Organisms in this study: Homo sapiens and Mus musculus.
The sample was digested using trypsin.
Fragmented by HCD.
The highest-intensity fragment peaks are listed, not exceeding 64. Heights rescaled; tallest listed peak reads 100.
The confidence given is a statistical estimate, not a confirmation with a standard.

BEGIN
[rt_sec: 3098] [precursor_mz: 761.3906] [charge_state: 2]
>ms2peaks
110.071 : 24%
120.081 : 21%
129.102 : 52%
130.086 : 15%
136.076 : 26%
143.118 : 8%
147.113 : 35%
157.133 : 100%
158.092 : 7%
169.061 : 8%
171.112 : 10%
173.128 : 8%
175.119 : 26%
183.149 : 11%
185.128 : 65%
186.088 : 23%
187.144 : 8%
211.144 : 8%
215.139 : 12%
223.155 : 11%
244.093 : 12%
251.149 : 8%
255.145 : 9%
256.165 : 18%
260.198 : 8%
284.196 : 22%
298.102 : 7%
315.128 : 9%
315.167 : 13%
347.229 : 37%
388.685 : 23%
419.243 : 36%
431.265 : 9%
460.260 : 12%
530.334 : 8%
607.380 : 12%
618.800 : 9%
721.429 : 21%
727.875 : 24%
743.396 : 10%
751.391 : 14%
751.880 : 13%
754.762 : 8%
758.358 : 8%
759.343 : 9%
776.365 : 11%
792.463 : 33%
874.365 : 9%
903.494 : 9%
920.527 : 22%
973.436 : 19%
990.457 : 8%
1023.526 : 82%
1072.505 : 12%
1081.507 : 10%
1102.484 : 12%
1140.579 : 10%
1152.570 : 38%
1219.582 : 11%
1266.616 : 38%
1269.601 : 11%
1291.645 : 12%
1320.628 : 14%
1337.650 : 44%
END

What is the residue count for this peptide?
Number of residues: 14.

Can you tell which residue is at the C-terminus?
Lysine, symbol K.

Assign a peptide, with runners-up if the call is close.
AIANECQANFISIK
Est. probability: 99%
Other contenders: -

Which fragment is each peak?
147.113 y1+ | 260.198 y2+ | 347.229 y3+ | 607.380 y5+ | 721.429 y6+ | 792.463 y7+ | 920.527 y8+ | 1023.526 y9+ | 1152.570 y10+ | 1266.616 y11+ | 1337.650 y12+ | 185.128 b2+ | 256.165 b3+ | 129.102 y1-H2O+ | 130.086 y1-NH3+ | 903.494 y8-NH3+ | 1320.628 y12-NH3+ | 157.133 a2+ | 158.092 internal-AN-CO | 186.088 internal-AN | 244.093 internal-NE | 315.128 internal-ANE | 120.081 immonium F

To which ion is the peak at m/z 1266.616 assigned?
The peak at m/z 1266.616 is assigned to y11+, which represents the last 11 residues (NECQANFISIK), charge 1+.

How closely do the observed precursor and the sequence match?
Against the calculated m/z of 761.3901, the error is +0.6 ppm.

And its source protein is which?
Transitional endoplasmic reticulum ATPase (VCP, P55072, Homo sapiens), residues 530 to 543.